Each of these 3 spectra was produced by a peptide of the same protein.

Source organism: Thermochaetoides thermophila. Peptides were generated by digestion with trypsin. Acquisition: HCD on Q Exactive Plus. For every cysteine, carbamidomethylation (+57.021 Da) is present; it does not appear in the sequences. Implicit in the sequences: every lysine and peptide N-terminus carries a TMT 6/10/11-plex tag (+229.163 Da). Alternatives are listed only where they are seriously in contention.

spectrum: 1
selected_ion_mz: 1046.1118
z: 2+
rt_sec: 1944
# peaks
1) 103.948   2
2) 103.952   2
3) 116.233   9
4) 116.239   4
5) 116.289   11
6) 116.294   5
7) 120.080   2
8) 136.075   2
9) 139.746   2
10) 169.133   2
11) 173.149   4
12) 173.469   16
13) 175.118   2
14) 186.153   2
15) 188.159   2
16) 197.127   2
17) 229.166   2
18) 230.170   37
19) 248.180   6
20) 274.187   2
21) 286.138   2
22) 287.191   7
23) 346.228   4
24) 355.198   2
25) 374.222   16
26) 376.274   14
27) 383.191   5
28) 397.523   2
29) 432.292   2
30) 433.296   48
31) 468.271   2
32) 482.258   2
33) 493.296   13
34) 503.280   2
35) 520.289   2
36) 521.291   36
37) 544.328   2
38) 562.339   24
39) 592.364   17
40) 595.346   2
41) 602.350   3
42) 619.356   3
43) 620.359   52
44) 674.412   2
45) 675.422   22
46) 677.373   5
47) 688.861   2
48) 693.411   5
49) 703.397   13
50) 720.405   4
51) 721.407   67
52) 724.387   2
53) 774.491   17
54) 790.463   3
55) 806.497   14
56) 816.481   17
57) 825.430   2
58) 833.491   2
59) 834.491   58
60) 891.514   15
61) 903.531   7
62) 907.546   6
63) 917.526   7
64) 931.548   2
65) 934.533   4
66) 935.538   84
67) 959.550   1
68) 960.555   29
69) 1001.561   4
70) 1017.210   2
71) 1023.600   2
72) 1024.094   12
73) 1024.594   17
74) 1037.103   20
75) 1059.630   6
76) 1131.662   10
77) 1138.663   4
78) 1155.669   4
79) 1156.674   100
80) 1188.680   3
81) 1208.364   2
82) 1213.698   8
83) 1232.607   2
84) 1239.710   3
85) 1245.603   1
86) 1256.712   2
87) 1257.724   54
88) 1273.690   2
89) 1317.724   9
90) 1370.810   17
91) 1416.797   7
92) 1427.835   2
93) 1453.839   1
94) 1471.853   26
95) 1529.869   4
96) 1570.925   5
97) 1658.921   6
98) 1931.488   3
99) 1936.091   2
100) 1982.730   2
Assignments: 120.080 -> imm(F); 169.133 -> internal PV-28; 197.127 -> internal PV; 230.170 -> cleaved tag; 286.138 -> internal VGE; 287.191 -> b1; 346.228 -> a2; 355.198 -> internal TPVG; 374.222 -> b2; 376.274 -> y1; 383.191 -> internal PVGE; 433.296 -> y2; 482.258 -> internal PVGEV; 493.296 -> a3; 503.280 -> b3-18; 521.291 -> b3; 544.328 -> y3-18; 562.339 -> y3; 592.364 -> a4; 595.346 -> internal PVGEVL; 602.350 -> b4-18; 620.359 -> b4; 675.422 -> y4; 693.411 -> a5; 703.397 -> b5-18; 721.407 -> b5; 774.491 -> y5; 806.497 -> a6; 816.481 -> b6-18; 834.491 -> b6; 903.531 -> y6; 907.546 -> a7; 917.526 -> b7-18; 935.538 -> b7; 960.555 -> y7; 1037.103 -> parent-18^2; 1059.630 -> y8; 1131.662 -> b9; 1138.663 -> y9-18; 1156.674 -> y9; 1188.680 -> b10; 1239.710 -> y10-18; 1257.724 -> y10; 1317.724 -> b11; 1370.810 -> y11; 1416.797 -> b12; 1453.839 -> y12-18; 1471.853 -> y12; 1529.869 -> b13; 1570.925 -> y13; 1658.921 -> b14
Sequence: GSFVTITPVGEVLEGK
Estimated probability: 0.90
Other contenders: none close

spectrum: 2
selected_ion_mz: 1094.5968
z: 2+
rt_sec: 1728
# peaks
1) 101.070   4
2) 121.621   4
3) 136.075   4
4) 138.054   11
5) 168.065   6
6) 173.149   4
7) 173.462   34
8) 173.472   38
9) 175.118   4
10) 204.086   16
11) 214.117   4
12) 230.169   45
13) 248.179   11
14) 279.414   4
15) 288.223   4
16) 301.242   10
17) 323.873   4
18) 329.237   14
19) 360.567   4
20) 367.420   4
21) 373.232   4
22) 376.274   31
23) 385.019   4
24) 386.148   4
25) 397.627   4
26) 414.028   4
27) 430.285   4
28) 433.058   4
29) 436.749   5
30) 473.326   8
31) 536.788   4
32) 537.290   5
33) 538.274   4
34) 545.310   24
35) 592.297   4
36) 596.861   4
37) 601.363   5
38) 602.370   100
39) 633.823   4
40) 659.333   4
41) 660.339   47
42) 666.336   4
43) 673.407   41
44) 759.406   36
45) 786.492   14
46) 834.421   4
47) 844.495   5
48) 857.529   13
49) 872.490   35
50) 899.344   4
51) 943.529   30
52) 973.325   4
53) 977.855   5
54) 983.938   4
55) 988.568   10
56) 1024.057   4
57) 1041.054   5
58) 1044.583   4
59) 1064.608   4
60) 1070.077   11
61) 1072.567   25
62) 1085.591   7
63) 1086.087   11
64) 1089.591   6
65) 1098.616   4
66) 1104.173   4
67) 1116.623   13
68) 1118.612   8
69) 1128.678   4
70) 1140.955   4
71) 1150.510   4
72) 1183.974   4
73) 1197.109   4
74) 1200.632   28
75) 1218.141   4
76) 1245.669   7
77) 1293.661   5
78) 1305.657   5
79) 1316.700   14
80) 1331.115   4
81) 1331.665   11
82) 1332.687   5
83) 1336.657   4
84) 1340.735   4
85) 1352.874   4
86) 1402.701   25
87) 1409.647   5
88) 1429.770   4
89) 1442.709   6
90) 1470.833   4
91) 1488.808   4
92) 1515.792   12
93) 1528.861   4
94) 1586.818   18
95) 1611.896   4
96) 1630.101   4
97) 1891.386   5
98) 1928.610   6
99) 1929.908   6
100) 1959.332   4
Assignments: 101.070 -> imm(Q); 230.169 -> cleaved tag; 301.242 -> a1; 329.237 -> b1; 376.274 -> y1; 430.285 -> b2; 545.310 -> b3; 602.370 -> y3; 660.339 -> b4; 673.407 -> y4; 759.406 -> b5; 786.492 -> y5; 844.495 -> a6; 857.529 -> y6; 872.490 -> b6; 943.529 -> b7; 988.568 -> y7; 1072.567 -> b8; 1085.591 -> parent-18^2; 1086.087 -> parent-17^2; 1098.616 -> y8-18; 1116.623 -> y8; 1200.632 -> b9; 1245.669 -> y9; 1316.700 -> y10; 1331.665 -> b10; 1402.701 -> b11; 1429.770 -> y11; 1515.792 -> b12; 1528.861 -> y12; 1586.818 -> b13
Sequence: VTDDVLAEQMALAPEK
Estimated probability: 0.99
Other contenders: none close

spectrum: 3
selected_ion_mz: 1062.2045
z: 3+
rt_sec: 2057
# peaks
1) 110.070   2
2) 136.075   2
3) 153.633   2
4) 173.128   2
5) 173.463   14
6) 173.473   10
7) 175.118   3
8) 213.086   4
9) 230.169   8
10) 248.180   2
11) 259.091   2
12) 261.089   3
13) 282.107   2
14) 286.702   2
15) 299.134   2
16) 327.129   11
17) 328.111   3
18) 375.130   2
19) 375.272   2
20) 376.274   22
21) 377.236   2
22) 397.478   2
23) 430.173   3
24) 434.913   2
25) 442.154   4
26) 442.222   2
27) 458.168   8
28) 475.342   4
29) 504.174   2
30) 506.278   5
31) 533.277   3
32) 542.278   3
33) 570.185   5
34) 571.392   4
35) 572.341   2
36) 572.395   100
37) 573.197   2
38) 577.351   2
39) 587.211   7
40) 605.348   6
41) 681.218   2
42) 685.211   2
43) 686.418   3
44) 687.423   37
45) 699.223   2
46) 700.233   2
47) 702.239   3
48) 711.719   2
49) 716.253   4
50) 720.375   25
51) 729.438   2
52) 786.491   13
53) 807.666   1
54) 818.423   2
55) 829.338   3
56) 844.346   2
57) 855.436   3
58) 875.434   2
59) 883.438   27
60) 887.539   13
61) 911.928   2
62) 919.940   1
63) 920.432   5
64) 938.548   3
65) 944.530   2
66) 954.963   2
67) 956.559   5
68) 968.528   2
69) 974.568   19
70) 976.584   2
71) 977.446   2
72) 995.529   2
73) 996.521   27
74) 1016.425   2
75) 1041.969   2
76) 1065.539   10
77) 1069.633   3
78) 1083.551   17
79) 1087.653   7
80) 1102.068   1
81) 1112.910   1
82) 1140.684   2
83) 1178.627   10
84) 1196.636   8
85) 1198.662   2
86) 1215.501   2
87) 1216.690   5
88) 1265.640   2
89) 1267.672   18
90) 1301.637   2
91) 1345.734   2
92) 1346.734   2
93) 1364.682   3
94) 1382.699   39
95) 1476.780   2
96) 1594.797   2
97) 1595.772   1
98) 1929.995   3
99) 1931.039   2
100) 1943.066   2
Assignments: 136.075 -> imm(Y); 213.086 -> internal DP; 230.169 -> cleaved tag; 259.091 -> internal EE; 261.089 -> internal ME; 286.702 -> y3^2; 327.129 -> internal PDN; 328.111 -> internal DPD; 375.130 -> internal NME; 376.274 -> y1; 377.236 -> b1; 442.154 -> internal DPDN; 458.168 -> internal PDNM; 475.342 -> y2; 504.174 -> internal NMEE; 506.278 -> b2; 572.395 -> y3; 577.351 -> a3; 587.211 -> internal PDNME; 605.348 -> b3; 687.423 -> y4; 716.253 -> internal PDNMEE; 720.375 -> b4; 786.491 -> y5; 855.436 -> a5; 883.438 -> b5; 887.539 -> y6; 956.559 -> y7-18; 968.528 -> a6; 974.568 -> y7; 996.521 -> b6; 1065.539 -> b7-18; 1069.633 -> y8-18; 1083.551 -> b7; 1087.653 -> y8; 1178.627 -> b8-18; 1196.636 -> b8; 1216.690 -> y9; 1267.672 -> b9; 1345.734 -> y10; 1346.734 -> y10+i; 1364.682 -> b10-18; 1382.699 -> b10; 1476.780 -> y11
Sequence: FEVDYISLADPDNMEELSTVDPVK
Estimated probability: 0.99
Other contenders: none close

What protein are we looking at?
Pantoate--beta-alanine ligase (CTHT_0031170, G0S4J3, Chaetomium thermophilum).

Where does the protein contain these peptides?
GSFVTITPVGEVLEGK (146-161), VTDDVLAEQMALAPEK (272-287), FEVDYISLADPDNMEELSTVDPVK (291-314).

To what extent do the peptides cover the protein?
16% (56 of 356 residues).